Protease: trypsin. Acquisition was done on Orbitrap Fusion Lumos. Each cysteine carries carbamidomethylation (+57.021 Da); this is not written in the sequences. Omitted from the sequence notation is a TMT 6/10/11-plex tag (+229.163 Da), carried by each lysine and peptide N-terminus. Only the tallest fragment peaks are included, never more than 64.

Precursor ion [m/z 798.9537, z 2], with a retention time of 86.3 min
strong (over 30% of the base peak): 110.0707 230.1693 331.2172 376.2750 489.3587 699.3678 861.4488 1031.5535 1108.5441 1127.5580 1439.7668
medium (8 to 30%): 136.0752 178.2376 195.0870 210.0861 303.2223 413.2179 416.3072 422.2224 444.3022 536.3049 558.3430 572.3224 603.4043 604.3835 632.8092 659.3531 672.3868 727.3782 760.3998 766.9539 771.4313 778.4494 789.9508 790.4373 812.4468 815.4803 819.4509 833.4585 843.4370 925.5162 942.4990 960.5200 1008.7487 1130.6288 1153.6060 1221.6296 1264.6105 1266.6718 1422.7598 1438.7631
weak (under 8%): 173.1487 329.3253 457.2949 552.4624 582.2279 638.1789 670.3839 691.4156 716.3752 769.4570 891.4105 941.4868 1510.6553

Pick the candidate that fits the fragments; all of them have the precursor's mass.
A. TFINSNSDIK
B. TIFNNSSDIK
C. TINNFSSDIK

Candidate C. Totals of matched b and y ions: 8 for A, 12 for B and 14 for C.

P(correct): 99%
Fragment annotation: 230.1693 -> cleaved tag, 489.3587 -> y2+, 1108.5441 -> b8+, 376.2750 -> y1+, 331.2172 -> b1+, 790.4373 -> prec-NH3++, 778.4494 -> y5+, 1153.6060 -> y8+, 789.9508 -> prec-H2O++, 672.3868 -> b4+, 558.3430 -> b3+, 444.3022 -> b2+, 604.3835 -> y3+, 925.5162 -> y6+, 819.4509 -> b5+, 1221.6296 -> b9+, 416.3072 -> a2+, 303.2223 -> a1+, 691.4156 -> y4+
Looks chimeric with: NLDSTTVAVHGEEIYCK [z=3] - 457.2949 -> b2+, 536.3049 -> y2+, 572.3224 -> b3+, 659.3531 -> b4+, 699.3678 -> y3+, 760.3998 -> b5+, 812.4468 -> y4+, 861.4488 -> b6+, 960.5200 -> b7+, 1031.5535 -> b8+, 1127.5580 -> y7+, 1130.6288 -> b9+, 1264.6105 -> y8+